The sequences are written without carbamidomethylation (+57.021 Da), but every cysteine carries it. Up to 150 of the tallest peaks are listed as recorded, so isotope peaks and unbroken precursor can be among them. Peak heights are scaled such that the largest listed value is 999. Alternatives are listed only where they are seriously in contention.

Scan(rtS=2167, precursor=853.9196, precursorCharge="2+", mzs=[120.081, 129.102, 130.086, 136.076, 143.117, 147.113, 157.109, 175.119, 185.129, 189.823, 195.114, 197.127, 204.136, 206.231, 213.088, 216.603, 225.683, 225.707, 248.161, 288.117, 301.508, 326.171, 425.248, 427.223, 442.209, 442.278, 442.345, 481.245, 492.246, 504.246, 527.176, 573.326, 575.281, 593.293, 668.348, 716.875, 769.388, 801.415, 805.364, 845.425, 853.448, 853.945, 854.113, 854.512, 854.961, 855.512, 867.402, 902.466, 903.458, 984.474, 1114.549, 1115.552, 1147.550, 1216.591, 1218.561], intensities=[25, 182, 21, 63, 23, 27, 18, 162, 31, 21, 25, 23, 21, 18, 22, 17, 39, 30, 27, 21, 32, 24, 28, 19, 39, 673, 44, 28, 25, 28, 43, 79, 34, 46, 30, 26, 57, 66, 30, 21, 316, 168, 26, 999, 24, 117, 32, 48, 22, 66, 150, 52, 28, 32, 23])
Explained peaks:
* 147.113 = y1 +K
* 248.161 = y2 +T
* 573.326 = y5 +PDL
* 801.415 = y7 +PM
* 902.466 = y8 +T
* 1114.549 = y10 +PD
* 492.246 = b4
* 593.293 = b5 +T
* 129.102 = y1-H2O
* 130.086 = y1-NH3
* 575.281 = b5-H2O
* 326.171 = int(PDL)
* 427.223 = int(PDLT)
* 136.076 = imm. Y
* 1115.552 = y10+i
ID: KYEATPDTPMPDLTK
P(correct): 99%
Explained intensity: 20%; Bond coverage: 7 of 14; Residues whose order the peaks leave open: K1-A4, P6-D7, P9-M10, P11-L13

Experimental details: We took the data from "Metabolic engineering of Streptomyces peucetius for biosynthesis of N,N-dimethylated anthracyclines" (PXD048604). In terms of species, the sample is from Streptomyces peucetius subsp. caesius. Peptides were generated by digestion with trypsin. Spectra were recorded on Q Exactive HF using HCD fragmentation.